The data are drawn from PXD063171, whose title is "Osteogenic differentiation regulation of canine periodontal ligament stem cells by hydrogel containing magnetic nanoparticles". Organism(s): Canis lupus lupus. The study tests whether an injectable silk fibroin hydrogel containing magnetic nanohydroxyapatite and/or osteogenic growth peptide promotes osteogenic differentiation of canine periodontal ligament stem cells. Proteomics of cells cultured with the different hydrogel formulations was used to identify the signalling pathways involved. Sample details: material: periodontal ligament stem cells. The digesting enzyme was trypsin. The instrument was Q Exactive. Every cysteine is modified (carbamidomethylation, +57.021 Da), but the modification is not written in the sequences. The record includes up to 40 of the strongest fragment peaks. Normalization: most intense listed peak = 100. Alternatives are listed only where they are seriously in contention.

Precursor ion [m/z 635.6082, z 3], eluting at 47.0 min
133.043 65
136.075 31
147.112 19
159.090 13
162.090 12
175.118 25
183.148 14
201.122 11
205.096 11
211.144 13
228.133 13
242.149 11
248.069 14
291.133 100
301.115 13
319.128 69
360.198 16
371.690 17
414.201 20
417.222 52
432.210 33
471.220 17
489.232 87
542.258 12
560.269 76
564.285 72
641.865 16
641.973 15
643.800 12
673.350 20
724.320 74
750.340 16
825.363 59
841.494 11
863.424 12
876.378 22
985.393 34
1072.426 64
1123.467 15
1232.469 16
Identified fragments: [(175.118, "y1+"), (360.198, "y3+"), (417.222, "y4+"), (564.285, "y5+"), (724.320, "y6+"), (825.363, "y7+"), (985.393, "y8+"), (1072.426, "y9+"), (1232.469, "y10+"), (319.128, "b2+"), (432.210, "b3+"), (489.232, "b4+"), (560.269, "b5+"), (673.350, "b6+"), (301.115, "b2-H2O+"), (414.201, "b3-H2O+"), (471.220, "b4-H2O+"), (542.258, "b5-H2O+"), (291.133, "a2+"), (205.096, "FG internal"), (242.149, "LGA internal"), (248.069, "CS internal"), (133.043, "imm C(cam)"), (136.075, "imm Y")]
Candidate: (+26)-EYLGAICSCTCFGGQR [0.85]
Cleavages seen: 13 of 15